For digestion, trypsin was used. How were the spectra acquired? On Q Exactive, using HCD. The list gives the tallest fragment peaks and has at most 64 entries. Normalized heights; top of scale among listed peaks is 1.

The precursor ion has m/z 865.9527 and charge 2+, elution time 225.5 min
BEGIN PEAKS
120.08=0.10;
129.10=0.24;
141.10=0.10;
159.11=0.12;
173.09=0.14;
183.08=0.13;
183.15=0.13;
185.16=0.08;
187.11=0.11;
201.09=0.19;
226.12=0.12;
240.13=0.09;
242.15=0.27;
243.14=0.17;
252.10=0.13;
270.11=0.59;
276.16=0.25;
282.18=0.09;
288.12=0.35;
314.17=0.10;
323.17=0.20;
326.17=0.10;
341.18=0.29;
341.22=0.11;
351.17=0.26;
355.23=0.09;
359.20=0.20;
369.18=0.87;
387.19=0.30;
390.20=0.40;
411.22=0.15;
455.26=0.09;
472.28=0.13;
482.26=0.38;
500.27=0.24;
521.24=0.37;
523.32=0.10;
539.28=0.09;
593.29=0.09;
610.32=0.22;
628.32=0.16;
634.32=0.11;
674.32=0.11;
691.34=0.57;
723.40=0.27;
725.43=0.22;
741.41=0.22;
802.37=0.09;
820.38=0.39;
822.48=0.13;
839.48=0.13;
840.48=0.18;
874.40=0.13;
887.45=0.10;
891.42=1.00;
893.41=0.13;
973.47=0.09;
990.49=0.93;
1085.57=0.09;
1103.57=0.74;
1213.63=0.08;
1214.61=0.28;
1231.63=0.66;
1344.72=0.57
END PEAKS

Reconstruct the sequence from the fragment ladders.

With a charge of 2+, the precursor at m/z 865.9527 amounts to 1729.891 Da as a neutral molecule.

y series, read from the C-terminus, beginning at water plus a proton (19.018):
y2 276.16: +257.14 = possibly E + K, or R + T
y3 390.20: +114.04 = N
y4 521.24: +131.04 = M
y5 634.32: +113.08 = L/I
y6 691.34: +57.02 = G
y7 820.38: +129.04 = E
y8 891.42: +71.04 = A
y9 990.49: +99.07 = V
y10 1103.57: +113.08 = L/I
y11 1231.63: +128.06 = Q
y12 1344.72: +113.09 = L/I
Spacing between the final y ion and MH+: 386.18 = a gap (residues unknown)

b ions read from the N-terminal end; the starting point is a proton (1.007):
b2 201.09: +200.08 = possibly A + E
b3 288.12: +87.03 = S
b4 387.19: +99.07 = V
b5 500.27: +113.08 = L/I
b6 628.32: +128.05 = Q
b7 741.41: +113.09 = L/I
b8 840.48: +99.07 = V

These singly charged ions give only part of the sequence: <200.08>SVLQLVAEGLMN<257.14>. Mass does not tell L from I, so L stands for either.

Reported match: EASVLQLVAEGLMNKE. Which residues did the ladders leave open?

- EA: calculated 200.080, observed 200.08
- KE: calculated 257.138, observed 257.14
Peptide mass: 1729.892 Da (calculated).

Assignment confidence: 99%
Marked peaks: 159.11 internal-SV-CO; 173.09 a2; 183.08 b2-H2O; 187.11 internal-SV; 201.09 b2; 242.15 internal-LQ; 243.14 internal-NK; 270.11 b3-H2O; 276.16 y2; 288.12 b3; 341.22 internal-VLQ; 355.23 internal-LQL; 369.18 b4-H2O; 387.19 b4; 390.20 y3; 472.28 a5; 482.26 b5-H2O; 500.27 b5; 521.24 y4; 610.32 b6-H2O; 628.32 b6; 634.32 y5; 674.32 y6-NH3; 691.34 y6; 723.40 b7-H2O; 741.41 b7; 802.37 y7-H2O; 820.38 y7; 840.48 b8; 874.40 y8-NH3; 891.42 y8; 973.47 y9-NH3; 990.49 y9; 1085.57 y10-H2O; 1103.57 y10; 1213.63 y11-H2O; 1214.61 y11-NH3; 1231.63 y11; 1344.72 y12